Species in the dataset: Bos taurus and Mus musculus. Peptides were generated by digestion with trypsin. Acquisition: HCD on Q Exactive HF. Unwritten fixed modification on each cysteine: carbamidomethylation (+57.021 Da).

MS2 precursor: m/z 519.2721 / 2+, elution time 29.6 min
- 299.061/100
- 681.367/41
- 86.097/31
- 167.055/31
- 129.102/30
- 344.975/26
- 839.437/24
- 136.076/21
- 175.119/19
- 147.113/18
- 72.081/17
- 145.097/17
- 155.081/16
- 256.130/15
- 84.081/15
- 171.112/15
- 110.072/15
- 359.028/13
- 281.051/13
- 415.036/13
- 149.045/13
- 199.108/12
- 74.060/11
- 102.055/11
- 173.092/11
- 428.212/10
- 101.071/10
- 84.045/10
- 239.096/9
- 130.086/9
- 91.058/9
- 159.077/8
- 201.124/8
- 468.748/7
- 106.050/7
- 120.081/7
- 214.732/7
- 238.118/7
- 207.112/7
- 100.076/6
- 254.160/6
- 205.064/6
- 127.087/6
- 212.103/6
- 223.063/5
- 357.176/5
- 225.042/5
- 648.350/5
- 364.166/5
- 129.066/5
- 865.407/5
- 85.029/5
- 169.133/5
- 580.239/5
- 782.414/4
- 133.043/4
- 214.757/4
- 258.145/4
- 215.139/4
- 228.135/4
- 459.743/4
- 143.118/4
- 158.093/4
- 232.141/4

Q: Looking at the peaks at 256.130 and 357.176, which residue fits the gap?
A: The gap comes to 101.046. The residue that fits is threonine (T), residue mass 101.048.

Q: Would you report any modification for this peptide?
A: Negative.

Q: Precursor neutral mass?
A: It comes to 1036.530 Da, via (m/z − 1.00728) × 2.

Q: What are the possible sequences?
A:
1. TPGTPRPPGAS (prob. 99%)

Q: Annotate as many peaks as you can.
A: a1 = 74.060, y1 = 106.050, y2-H2O = 159.077, a2 = 171.112, b2 = 199.108, a3 = 228.135, b3-H2O = 238.118, b3 = 256.130, b4 = 357.176, y5 = 428.212, y10-H2O++ = 459.743, y10++ = 468.748, y7 = 681.367, y8 = 782.414, y9 = 839.437

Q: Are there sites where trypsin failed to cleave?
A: No.